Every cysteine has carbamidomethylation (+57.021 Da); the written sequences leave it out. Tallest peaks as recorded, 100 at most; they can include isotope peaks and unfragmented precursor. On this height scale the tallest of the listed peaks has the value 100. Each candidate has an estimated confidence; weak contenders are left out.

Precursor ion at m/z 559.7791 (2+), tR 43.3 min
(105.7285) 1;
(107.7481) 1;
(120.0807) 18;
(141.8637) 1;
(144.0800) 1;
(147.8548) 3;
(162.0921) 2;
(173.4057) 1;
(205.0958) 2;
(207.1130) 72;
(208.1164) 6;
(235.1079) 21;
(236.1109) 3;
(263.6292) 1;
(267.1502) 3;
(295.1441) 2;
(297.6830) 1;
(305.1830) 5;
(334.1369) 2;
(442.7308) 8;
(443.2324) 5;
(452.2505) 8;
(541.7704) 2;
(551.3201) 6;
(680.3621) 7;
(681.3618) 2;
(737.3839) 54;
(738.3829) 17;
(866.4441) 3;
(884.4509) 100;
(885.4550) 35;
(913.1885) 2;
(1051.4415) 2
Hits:
#1 SFFGQ[+0.9840]VFGTK - confident, 99%
Modifications: deamidation on Q5
Chemical formula: C54H75N11O15
Calculated mass: 1117.5444 Da
Precursor mass error: -0.7 ppm
Bond coverage: 6 of 9
Source protein: enoyl-CoA hydratase (echA82, A0A0D8FW71)
Organism: Ferrimicrobium acidiphilum
Observed mass: 1117.544 Da
What each peak is: 120.0807 = immonium F, 205.0958 = FG internal, 207.1130 = a2, 208.1164 = a2 13C, 235.1079 = b2, 236.1109 = b2 13C, 267.1502 = FF-CO internal, 295.1441 = FF internal, 305.1830 = y3, 442.7308 = y8^2, 443.2324 = y8^2 13C, 452.2505 = y4, 551.3201 = y5, 680.3621 = y6, 681.3618 = y6 13C, 737.3839 = y7, 738.3829 = y7 13C, 866.4441 = y8-H2O, 884.4509 = y8, 885.4550 = y8 13C

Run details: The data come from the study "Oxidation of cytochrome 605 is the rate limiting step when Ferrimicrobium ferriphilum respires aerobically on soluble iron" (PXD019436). The biological source of the sample is Ferrimicrobium acidiphilum DSM 19497. The sample: strain: DSM 19497; material: cells. Enzymatic digestion was performed using trypsin. Spectra were acquired by HCD fragmentation; the instrument was Orbitrap Fusion.